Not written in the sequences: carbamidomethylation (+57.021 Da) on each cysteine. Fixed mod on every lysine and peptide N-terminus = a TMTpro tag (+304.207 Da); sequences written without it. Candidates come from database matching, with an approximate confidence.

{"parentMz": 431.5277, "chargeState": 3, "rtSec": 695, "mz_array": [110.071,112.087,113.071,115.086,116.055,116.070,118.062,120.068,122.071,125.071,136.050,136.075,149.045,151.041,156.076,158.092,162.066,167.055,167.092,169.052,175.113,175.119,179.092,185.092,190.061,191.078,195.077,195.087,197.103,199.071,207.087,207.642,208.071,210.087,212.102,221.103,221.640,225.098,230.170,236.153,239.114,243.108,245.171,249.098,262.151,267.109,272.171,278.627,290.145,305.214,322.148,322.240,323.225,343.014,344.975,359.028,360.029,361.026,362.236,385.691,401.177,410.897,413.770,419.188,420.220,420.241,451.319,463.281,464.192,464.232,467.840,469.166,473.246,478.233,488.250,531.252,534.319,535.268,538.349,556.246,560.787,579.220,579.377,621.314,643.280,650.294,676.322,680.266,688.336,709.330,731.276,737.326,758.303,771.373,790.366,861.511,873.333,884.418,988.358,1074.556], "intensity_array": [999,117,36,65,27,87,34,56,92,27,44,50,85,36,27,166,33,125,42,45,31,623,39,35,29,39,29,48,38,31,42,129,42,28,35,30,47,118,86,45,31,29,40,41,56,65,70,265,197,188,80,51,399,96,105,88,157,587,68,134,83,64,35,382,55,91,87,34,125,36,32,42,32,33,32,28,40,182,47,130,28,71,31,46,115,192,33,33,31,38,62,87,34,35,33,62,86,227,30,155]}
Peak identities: y1 (175.119), y2 (290.145), y3 (419.188), y4 (556.246), y4++ (278.627), y5 (643.280), y6 (758.303), y7 (873.333), b1 (420.241), b2 (535.268), b3 (650.294), b4 (737.326), y1-NH3 (158.092), y3-H2O (401.177), a4 (709.330), internal DSHE (469.166), H immonium (110.071), R-NH3 immonium (112.087), intact tag (305.214)
Potential peptides:
1) DDDSHEDR | 99%
Modifications: only the fixed ones
Mass error: +0.9 ppm
Share of listed intensity explained: 42%
Bond coverage: 7 of 7
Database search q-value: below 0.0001
Residues the ladder does not order: none

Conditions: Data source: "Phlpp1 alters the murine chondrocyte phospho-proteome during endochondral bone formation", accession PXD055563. This one is from Mus musculus. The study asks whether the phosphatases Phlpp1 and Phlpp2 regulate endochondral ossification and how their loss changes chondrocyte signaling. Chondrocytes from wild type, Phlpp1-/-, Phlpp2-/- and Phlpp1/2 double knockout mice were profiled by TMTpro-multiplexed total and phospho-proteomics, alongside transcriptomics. Sample conditions: material: chondrocytes; extract: total protein (unenriched); fraction: 05. The digesting enzyme was trypsin. The instrument was Orbitrap Fusion Lumos.